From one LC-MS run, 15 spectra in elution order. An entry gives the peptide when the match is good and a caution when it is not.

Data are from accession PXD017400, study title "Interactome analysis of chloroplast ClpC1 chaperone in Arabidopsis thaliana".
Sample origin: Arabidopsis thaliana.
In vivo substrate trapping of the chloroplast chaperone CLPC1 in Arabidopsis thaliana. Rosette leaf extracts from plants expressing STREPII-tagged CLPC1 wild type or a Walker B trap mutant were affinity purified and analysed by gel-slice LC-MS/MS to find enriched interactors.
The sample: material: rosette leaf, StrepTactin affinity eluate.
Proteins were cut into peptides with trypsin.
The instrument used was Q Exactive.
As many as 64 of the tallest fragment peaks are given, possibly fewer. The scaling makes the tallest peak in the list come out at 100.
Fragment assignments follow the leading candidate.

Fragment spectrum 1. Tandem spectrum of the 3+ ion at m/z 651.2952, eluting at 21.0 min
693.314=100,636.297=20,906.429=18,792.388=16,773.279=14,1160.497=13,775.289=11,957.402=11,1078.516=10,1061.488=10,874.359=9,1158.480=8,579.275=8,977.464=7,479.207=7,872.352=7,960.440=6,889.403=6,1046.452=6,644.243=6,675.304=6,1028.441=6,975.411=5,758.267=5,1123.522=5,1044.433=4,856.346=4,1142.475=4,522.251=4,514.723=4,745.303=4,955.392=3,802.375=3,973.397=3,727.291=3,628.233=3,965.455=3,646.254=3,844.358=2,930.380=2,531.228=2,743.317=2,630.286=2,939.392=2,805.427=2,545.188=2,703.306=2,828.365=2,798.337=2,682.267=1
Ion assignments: 522.251 -> y5; 579.275 -> y6; 636.297 -> y7; 693.314 -> y8; 792.388 -> y9; 906.429 -> y10; 977.464 -> y11; 1078.516 -> y12; 531.228 -> b5; 646.254 -> b6; 775.289 -> b7; 874.359 -> b8; 975.411 -> b9; 1046.452 -> b10; 1160.497 -> b11; 675.304 -> y8-H2O; 889.403 -> y10-NH3; 960.440 -> y11-NH3; 1061.488 -> y12-NH3; 628.233 -> b6-H2O; 758.267 -> b7-NH3; 856.346 -> b8-H2O; 957.402 -> b9-H2O; 1028.441 -> b10-H2O; 1142.475 -> b11-H2O
Shortlist:
- MVGENN(deam)EVTANVGGGSSSNK [70%]
- MVGEN(deam)NEVTANVGGGSSSNK [25%]
Localization is not certain.
Taxon: Arabidopsis thaliana; Measured neutral mass: 1950.864 Da

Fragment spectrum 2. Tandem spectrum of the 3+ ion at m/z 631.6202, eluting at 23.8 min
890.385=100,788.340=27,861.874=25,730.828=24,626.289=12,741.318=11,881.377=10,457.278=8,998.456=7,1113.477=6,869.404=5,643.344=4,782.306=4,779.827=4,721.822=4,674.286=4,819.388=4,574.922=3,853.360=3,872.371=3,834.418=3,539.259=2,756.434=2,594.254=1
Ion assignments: 539.259 -> y4; 626.289 -> y5; 741.318 -> y6; 998.456 -> y8; 1113.477 -> y9; 674.286 -> y11++; 730.828 -> y12++; 788.340 -> y13++; 861.874 -> y14++; 574.922 -> y14+++; 890.385 -> y15++; 721.822 -> y12-H2O++; 779.827 -> y13-NH3++; 853.360 -> y14-NH3++; 881.377 -> y15-H2O++
Shortlist:
- IGFDLD(-h2o)HDEKDSSYNR [75%]
- IGFDLDHD(-h2o)EKDSSYNR [10%]
Localization is not certain.
Measured neutral mass: 1891.839 Da

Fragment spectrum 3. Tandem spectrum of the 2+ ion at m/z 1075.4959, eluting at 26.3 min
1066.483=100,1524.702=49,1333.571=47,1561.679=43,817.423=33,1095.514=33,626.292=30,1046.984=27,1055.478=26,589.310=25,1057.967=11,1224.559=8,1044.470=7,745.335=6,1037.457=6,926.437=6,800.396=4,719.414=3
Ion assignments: 626.292 -> y5; 926.437 -> y7; 1055.478 -> y8; 1333.571 -> y10; 1561.679 -> y12; 589.310 -> b5; 817.423 -> b7; 1095.514 -> b9; 1224.559 -> b10; 1524.702 -> b12; 800.396 -> b7-NH3; 1066.483 -> precursor-H2O++
Shortlist:
- RIGFDLDYDEK(cam)DSSYNR [30%]
- RIGFDLDYDEKD(cam)SSYNR [10%]
Localization is not certain.
Measured neutral mass: 2148.977 Da

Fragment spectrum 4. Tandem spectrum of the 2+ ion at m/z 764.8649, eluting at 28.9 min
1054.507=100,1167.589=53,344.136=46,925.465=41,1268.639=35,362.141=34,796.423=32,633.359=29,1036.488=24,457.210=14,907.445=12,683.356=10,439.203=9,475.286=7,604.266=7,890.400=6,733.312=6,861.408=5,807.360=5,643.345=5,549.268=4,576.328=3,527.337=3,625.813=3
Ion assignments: 475.286 -> y4; 576.328 -> y5; 633.359 -> y6; 796.423 -> y7; 925.465 -> y8; 1054.507 -> y9; 1167.589 -> y10; 1268.639 -> y11; 683.356 -> y12++; 362.141 -> b3; 604.266 -> b5; 733.312 -> b6; 907.445 -> y8-H2O; 1036.488 -> y9-H2O; 625.813 -> y11-H2O++; 457.210 -> b4-H2O
Shortlist:
- M(diox)PTLEEYGTNLTK [90%]
PTMs: dioxidation on M1; Theoretical neutral mass: 1527.7127 Da; Precursor mass error: +1.7 ppm; Cleavages seen: 9 of 12; Measured neutral mass: 1527.715 Da; Order not shown by the fragments: N10-K13

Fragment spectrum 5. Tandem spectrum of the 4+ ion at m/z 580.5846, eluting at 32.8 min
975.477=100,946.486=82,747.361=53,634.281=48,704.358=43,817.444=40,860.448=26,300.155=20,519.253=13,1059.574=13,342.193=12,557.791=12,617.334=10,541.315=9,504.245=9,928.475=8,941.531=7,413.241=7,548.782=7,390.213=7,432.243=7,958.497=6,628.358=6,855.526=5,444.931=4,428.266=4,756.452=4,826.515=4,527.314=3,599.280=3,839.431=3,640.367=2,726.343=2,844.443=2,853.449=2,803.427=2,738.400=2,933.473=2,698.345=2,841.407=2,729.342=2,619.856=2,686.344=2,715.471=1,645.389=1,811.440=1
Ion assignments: 715.471 -> y6; 941.531 -> y8; 619.856 -> y11++; 432.243 -> b3; 628.358 -> b5; 756.452 -> b6; 855.526 -> b7; 428.266 -> b7++; 541.315 -> b9++; 640.367 -> b11++; 738.400 -> b13++; 853.449 -> b15++; 826.515 -> y7-H2O; 844.443 -> b15-H2O++
Shortlist:
- RFQPVKVPEPTVD(-h2o)ETIQILK [30%]
- RFQPVKVPEPTVDE(-h2o)TIQILK [5%]
Localization is not certain.
Measured neutral mass: 2318.309 Da

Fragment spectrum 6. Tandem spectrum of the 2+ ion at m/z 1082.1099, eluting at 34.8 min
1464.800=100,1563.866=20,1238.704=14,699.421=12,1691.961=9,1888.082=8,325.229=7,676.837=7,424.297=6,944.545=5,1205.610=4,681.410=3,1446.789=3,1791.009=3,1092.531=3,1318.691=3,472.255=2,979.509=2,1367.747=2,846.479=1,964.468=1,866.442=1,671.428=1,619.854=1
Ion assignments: 1238.704 -> y11; 619.854 -> y11++; 1367.747 -> y12; 1464.800 -> y13; 1563.866 -> y14; 1691.961 -> y15; 846.479 -> y15++; 1791.009 -> y16; 1888.082 -> y17; 944.545 -> y17++; 472.255 -> b4; 699.421 -> b6; 1446.789 -> y13-H2O; 681.410 -> b6-H2O; 671.428 -> a6
Shortlist:
- FQPVKVPEPTVD(-h2o)ETIQILK [15%]
- FQPVKVPEPTVDE(-h2o)TIQILK [5%]
- FQPVKVPEPT(-h2o)VDETIQILK [5%]
- FQPVKVPEPTVDET(-h2o)IQILK [5%]
Localization is not certain.
Measured neutral mass: 2162.205 Da

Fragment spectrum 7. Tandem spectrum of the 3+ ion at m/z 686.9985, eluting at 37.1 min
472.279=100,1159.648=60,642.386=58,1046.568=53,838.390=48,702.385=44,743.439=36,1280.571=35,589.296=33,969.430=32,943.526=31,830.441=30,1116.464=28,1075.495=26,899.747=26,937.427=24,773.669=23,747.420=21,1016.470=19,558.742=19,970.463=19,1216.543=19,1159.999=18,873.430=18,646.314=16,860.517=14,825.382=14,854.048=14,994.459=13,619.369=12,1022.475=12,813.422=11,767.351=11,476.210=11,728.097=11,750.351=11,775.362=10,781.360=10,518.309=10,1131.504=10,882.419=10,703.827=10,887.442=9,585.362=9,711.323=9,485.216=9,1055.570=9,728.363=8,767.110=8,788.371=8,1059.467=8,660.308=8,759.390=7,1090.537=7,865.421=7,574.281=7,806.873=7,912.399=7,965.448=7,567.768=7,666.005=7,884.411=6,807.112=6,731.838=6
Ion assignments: 476.210 -> y4; 589.296 -> y5; 702.385 -> y6; 830.441 -> y7; 943.526 -> y8; 994.459 -> y16++; 838.390 -> b7; 969.430 -> b8; 485.216 -> b8++; 1116.464 -> b9; 558.742 -> b9++; 813.422 -> y7-NH3
Shortlist:
- AH(cam)PDVFNMM(ox)LQILEDGR [25%]
- AHPD(cam)VFNMM(ox)LQILEDGR [25%]
- (cam)-AHPDVFNMM(ox)LQILEDGR [20%]
Localization is not certain.
Measured neutral mass: 2057.974 Da

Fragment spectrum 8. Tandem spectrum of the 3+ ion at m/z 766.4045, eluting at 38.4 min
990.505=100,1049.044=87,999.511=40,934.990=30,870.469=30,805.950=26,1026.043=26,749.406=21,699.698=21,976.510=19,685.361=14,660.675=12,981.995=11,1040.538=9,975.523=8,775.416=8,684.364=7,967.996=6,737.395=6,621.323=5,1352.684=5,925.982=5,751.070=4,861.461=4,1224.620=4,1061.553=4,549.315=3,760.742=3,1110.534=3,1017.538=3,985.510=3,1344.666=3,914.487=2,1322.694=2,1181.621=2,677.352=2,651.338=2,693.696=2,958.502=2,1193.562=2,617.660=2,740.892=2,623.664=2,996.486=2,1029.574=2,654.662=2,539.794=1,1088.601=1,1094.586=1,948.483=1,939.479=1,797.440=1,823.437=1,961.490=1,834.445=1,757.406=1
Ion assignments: 549.315 -> y4; 775.416 -> y6; 539.794 -> y8++; 621.323 -> y9++; 685.361 -> y10++; 749.406 -> y11++; 805.950 -> y12++; 870.469 -> y13++; 934.990 -> y14++; 999.511 -> y15++; 1049.044 -> y16++; 699.698 -> y16+++; 737.395 -> y17+++; 948.483 -> b15++; 757.406 -> y6-H2O; 914.487 -> y7-NH3; 1061.553 -> y8-NH3; 1224.620 -> y9-NH3; 1352.684 -> y10-NH3; 740.892 -> y11-NH3++; 797.440 -> y12-NH3++; 861.461 -> y13-H2O++; 925.982 -> y14-H2O++; 990.505 -> y15-H2O++; 1040.538 -> y16-NH3++; 939.479 -> b15-H2O++
Shortlist:
- SLVT(fo)EELKQYFRPEFLNR [90%]
PTMs: formylation on T4; Theoretical neutral mass: 2296.1852 Da; Precursor mass error: +2.8 ppm; Cleavages seen: 13 of 17; Measured neutral mass: 2296.192 Da; Order not shown by the fragments: F11-R12, P13-E14, L16-R18

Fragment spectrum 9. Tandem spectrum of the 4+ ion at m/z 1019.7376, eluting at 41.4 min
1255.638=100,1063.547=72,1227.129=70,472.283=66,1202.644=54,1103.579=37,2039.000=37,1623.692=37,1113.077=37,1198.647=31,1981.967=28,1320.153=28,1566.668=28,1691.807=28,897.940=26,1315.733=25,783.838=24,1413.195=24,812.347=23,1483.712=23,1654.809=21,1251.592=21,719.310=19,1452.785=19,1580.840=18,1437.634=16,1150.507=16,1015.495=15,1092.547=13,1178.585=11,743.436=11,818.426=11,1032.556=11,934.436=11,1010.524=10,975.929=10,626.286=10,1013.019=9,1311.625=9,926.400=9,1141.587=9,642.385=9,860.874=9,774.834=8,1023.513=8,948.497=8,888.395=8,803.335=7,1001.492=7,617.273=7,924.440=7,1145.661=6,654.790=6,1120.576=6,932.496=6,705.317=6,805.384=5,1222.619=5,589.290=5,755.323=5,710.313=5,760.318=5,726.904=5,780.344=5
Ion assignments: 472.283 -> y4; 642.385 -> y6; 743.436 -> y7; 1103.579 -> y10; 1202.644 -> y11; 1315.733 -> y12; 1452.785 -> y13; 726.904 -> y13++; 1580.840 -> y14; 948.497 -> y17++; 1013.019 -> y18++; 1063.547 -> y19++; 1113.077 -> y20++; 1178.585 -> y21++; 1227.129 -> y22++; 818.426 -> y22+++; 1255.638 -> y23++; 1320.153 -> y24++; 1413.195 -> y26++; 805.384 -> b7; 934.436 -> b8; 1150.507 -> b10; 626.286 -> b11++; 654.790 -> b12++; 1437.634 -> b13; 719.310 -> b13++; 1566.668 -> b14; 783.838 -> b14++; 1623.692 -> b15; 812.347 -> b15++; 860.874 -> b16++; 926.400 -> b17++; 975.929 -> b18++; 1311.625 -> y24-NH3++; 617.273 -> b11-H2O++; 710.313 -> b13-H2O++; 774.834 -> b14-H2O++; 803.335 -> b15-H2O++; 1015.495 -> precursor-NH3++++
Shortlist:
- GKEM(ox)SK(cam)AESETGEEGPMVTESDIQHIVSSWTGIPVEK [25%]
- GK(cam)EM(ox)SKAESETGEEGPMVTESDIQHIVSSWTGIPVEK [25%]
- GKE(cam)M(ox)SKAESETGEEGPMVTESDIQHIVSSWTGIPVEK [10%]
- GKEM(ox)SKAE(cam)SETGEEGPMVTESDIQHIVSSWTGIPVEK [5%]
Localization is not certain.
Measured neutral mass: 4074.921 Da

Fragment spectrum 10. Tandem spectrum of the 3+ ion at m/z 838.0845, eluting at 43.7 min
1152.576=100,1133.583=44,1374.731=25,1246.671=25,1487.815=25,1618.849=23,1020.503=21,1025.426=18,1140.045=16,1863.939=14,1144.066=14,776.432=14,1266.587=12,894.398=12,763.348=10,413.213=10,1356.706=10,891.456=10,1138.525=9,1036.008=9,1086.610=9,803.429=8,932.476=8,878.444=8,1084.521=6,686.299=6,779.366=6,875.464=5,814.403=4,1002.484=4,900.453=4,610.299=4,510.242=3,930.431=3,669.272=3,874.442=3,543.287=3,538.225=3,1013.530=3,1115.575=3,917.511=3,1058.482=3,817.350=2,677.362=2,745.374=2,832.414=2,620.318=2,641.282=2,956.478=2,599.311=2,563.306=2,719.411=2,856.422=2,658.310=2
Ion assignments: 563.306 -> y5; 719.411 -> y6; 776.432 -> y7; 891.456 -> y8; 1020.503 -> y9; 1133.583 -> y10; 1246.671 -> y11; 1374.731 -> y12; 1487.815 -> y13; 1618.849 -> y14; 1863.939 -> y16; 932.476 -> y16++; 1152.576 -> y20++; 814.403 -> y21+++; 763.348 -> b7; 894.398 -> b8; 1025.426 -> b9; 1138.525 -> b10; 1266.587 -> b11; 1140.045 -> b20++; 874.442 -> y8-NH3; 1002.484 -> y9-H2O; 1115.575 -> y10-H2O; 1356.706 -> y12-H2O; 1144.066 -> y20-NH3++; 832.414 -> precursor-NH3+++; 686.299 -> int. PD(-h2o)VFNM
Shortlist:
- AHPD(-h2o)VFNMMLQILEDGRLTDSK [85%]
PTMs: dehydration on D4; Theoretical neutral mass: 2511.2250 Da; Precursor mass error: +2.6 ppm; Cleavages seen: 15 of 21; Measured neutral mass: 2511.232 Da; Order not shown by the fragments: P3-F6, L18-D20, S21-K22

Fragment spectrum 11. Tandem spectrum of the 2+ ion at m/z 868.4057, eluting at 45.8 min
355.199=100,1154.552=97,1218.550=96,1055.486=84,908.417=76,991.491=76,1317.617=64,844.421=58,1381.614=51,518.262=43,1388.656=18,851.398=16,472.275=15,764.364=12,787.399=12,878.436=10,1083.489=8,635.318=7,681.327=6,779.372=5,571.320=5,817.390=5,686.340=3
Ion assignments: 635.318 -> y5; 764.364 -> y6; 851.398 -> y7; 908.417 -> y8; 1055.486 -> y9; 1218.550 -> y10; 1381.614 -> y11; 355.199 -> b4; 518.262 -> b5; 681.327 -> b6; 571.320 -> y5-CH4SO; 787.399 -> y7-CH4SO; 844.421 -> y8-CH4SO; 991.491 -> y9-CH4SO; 1154.552 -> y10-CH4SO; 1317.617 -> y11-CH4SO; 1388.656 -> y12-CH4SO; 1083.489 -> b10-H2O
Shortlist:
- (fo)-ALAAYYFGSEEAM(ox)IR [85%]
PTMs: formylation on the N-terminus and oxidation on M13; Theoretical neutral mass: 1734.7923 Da; Precursor mass error: +2.6 ppm; Cleavages seen: 7 of 14; Measured neutral mass: 1734.797 Da; Order not shown by the fragments: A1-A4, E11-R15

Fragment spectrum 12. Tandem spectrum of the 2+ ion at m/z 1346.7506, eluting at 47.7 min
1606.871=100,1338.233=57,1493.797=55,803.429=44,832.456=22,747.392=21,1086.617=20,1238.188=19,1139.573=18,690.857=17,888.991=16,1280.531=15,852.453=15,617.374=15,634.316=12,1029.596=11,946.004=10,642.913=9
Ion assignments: 617.374 -> y7; 803.429 -> y9; 1029.596 -> y11; 1086.617 -> y12; 852.453 -> b7; 1139.573 -> b10; 1493.797 -> b13; 747.392 -> b13++; 1606.871 -> b14; 832.456 -> b15++; 888.991 -> b16++; 1238.188 -> b24++; 1338.233 -> precursor-NH3++
Shortlist:
- (fo)-RLGHNFVGTEQILLGLIGEGTGIAAK [30%]
Measured neutral mass: 2691.487 Da

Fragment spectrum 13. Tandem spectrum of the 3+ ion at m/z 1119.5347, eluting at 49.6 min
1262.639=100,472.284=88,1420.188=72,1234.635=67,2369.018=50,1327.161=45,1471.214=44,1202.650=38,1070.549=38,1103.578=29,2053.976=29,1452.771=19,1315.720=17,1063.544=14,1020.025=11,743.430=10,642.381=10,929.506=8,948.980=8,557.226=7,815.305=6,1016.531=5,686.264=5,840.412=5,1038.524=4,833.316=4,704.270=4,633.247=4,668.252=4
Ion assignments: 472.284 -> y4; 642.381 -> y6; 743.430 -> y7; 929.506 -> y8; 1016.531 -> y9; 1103.578 -> y10; 1202.650 -> y11; 1315.720 -> y12; 1452.771 -> y13; 1020.025 -> y18++; 1070.549 -> y19++; 1262.639 -> y23++; 1327.161 -> y24++; 1420.188 -> y26++; 704.270 -> b7; 833.316 -> b8; 557.226 -> b6-H2O; 686.264 -> b7-H2O; 815.305 -> b8-H2O
Shortlist:
- AESETGEEGPMVTE(me)SDIQHIVSSWTGIPVEK [20%]
- AESETGEEGPMVTESD(me)IQHIVSSWTGIPVEK [15%]
Localization is not certain.
Measured neutral mass: 3355.582 Da

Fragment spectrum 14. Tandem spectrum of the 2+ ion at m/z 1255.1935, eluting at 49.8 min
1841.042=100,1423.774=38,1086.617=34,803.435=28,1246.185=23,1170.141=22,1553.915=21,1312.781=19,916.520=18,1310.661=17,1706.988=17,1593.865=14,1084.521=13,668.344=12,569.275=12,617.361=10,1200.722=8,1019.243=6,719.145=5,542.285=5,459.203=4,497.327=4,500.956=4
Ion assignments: 617.361 -> y7; 803.435 -> y9; 916.520 -> y10; 1086.617 -> y12; 1312.781 -> y14; 1553.915 -> y16; 1841.042 -> y19; 1170.141 -> y23++; 1084.521 -> b10; 1310.661 -> b12; 1423.774 -> b13; 1593.865 -> b15; 1246.185 -> precursor-H2O++
Shortlist:
- LGHN(deam)FVGTEQILLGLIGEGTGIAAK [75%]
Measured neutral mass: 2508.372 Da

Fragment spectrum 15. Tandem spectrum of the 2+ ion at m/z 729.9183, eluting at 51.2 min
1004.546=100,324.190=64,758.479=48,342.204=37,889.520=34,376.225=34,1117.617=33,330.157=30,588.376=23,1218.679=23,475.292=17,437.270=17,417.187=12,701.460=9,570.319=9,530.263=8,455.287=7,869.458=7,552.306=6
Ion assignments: 376.225 -> y4; 475.292 -> y5; 588.376 -> y6; 701.460 -> y7; 758.479 -> y8; 889.520 -> y9; 1004.546 -> y10; 1117.617 -> y11; 1218.679 -> y12; 342.204 -> b3; 455.287 -> b4; 570.319 -> b5; 324.190 -> b3-H2O; 437.270 -> b4-H2O; 552.306 -> b5-H2O
Shortlist:
- (fo)-VITLDMGLLVAGTK [90%]
PTMs: formylation on the N-terminus; Theoretical neutral mass: 1457.8164 Da; Precursor mass error: +3.9 ppm; Cleavages seen: 9 of 13; Measured neutral mass: 1457.822 Da; Order not shown by the fragments: V1-I2, A11-K14